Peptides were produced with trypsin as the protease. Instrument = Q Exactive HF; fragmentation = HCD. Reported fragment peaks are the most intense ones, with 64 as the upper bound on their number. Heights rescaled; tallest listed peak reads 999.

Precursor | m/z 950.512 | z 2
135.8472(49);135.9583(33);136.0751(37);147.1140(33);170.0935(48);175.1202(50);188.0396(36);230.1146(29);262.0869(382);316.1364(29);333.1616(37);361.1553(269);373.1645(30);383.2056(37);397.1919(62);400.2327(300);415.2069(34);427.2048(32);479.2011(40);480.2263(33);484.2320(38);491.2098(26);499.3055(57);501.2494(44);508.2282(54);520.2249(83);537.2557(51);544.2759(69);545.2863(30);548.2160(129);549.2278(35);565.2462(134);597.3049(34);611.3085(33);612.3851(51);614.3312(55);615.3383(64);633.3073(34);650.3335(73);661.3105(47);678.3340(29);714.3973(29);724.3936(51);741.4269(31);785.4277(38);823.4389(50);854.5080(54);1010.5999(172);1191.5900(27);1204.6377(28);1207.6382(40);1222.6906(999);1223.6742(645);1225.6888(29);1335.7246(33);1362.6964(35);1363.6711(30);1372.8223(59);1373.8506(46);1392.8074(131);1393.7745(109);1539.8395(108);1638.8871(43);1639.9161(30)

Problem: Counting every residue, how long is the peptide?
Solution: Its length is 17 residues.

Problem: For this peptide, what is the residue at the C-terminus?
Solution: Arginine (R).

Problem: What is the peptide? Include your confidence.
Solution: (cam)-GM(ox)VFGIPDGVLELVPQR
Posterior probability: 0.85
Next best: something unlisted (confidence 0.15)

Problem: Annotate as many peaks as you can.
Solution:
y11+: 1222.6906
b2+: 262.0869
y3+: 400.2327
b3+: 361.1553
y9+: 1010.5999
b5+: 565.2462
y13+: 1392.8074
y14+: 1539.8395
a6+: 650.3335
y4+: 499.3055
b6-CH4SO+: 614.3312
y7+: 854.5080
b4+: 508.2282
a5+: 537.2557
y6-NH3+: 724.3936
y5+: 612.3851
y1+: 175.1202
b5-CH4SO+: 501.2494
y3-NH3+: 383.2056
a3+: 333.1616
a4+: 480.2263
internal PDGVLE: 611.3085
y6+: 741.4269
b6+: 678.3340

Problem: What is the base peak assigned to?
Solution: m/z 1222.6906 is y11+: the last 11 residues (PDGVLELVPQR), charge 1+.

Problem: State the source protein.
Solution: Basement membrane-specific heparan sulfate proteoglycan core protein (HSPG2, P98160), residues 486 to 502.

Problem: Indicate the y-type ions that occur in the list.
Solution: y1, y3, y4, y5, y6, y7, y9, y11, y13 and y14.

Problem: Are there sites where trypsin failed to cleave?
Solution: Zero missed sites.